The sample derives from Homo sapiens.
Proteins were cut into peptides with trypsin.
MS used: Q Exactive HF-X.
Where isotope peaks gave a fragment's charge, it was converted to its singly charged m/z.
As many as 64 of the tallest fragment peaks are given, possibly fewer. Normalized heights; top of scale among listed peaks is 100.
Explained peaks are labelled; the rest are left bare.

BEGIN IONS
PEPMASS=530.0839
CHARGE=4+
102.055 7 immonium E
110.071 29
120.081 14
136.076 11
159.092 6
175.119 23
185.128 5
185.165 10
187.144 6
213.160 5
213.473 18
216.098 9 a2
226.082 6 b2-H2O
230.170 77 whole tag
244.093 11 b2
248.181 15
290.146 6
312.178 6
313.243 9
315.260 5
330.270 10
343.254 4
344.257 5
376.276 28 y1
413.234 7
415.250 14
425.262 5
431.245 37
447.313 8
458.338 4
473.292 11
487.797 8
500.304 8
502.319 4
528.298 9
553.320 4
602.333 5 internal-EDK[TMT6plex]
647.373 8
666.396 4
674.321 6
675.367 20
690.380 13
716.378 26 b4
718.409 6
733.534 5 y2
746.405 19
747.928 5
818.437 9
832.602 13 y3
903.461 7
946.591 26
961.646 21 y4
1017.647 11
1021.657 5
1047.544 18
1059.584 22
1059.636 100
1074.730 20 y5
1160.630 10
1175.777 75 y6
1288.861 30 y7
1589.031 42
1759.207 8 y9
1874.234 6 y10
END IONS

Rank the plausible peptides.
1. NEDK[TMT6plex]ILTIEVK[TMT6plex]K[TMT6plex] [firm, 99%]

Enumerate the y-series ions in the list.
y1, y2, y3, y4, y5, y6, y7, y9 and y10.

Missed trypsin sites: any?
2, on the C-terminal side of K4 and K11.